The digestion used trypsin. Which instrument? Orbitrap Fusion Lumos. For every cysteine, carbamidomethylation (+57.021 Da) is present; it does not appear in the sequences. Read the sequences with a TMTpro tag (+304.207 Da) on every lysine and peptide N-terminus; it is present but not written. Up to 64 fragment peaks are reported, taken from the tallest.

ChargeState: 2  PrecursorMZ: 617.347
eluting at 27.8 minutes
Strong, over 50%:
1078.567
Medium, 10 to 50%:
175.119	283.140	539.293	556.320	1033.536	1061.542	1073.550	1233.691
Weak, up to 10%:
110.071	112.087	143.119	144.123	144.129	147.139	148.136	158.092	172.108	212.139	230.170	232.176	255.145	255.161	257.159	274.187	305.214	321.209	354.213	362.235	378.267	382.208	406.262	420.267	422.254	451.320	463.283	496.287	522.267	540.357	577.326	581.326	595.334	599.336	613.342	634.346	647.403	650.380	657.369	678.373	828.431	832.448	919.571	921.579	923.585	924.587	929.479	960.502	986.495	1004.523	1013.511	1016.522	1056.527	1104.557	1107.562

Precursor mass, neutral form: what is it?
Multiplying (m/z − 1.00728) by 2 gives a neutral mass of 1232.679 Da.

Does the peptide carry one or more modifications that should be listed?
No modification to report.

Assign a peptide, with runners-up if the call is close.
TGNTPGQVR
P(correct): 99%

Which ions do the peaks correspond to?
112.09	imm(R-NH3)
158.09	y1-NH3+
175.12	y1+
257.16	y2-NH3+
274.19	y2+
283.14	internal PGQ
305.21	whole tag
378.27	a1+
382.21	internal PGQV
406.26	b1+
463.28	b2+
539.29	y5-NH3+
556.32	y5+
577.33	b3+
650.38	a4+
657.37	y6+
678.37	b4+
828.43	y8+
832.45	b6+
960.50	b7+
1233.69	prec+

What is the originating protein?
Thrombospondin-1 (Thbs1, P35441), residues 1083 to 1091.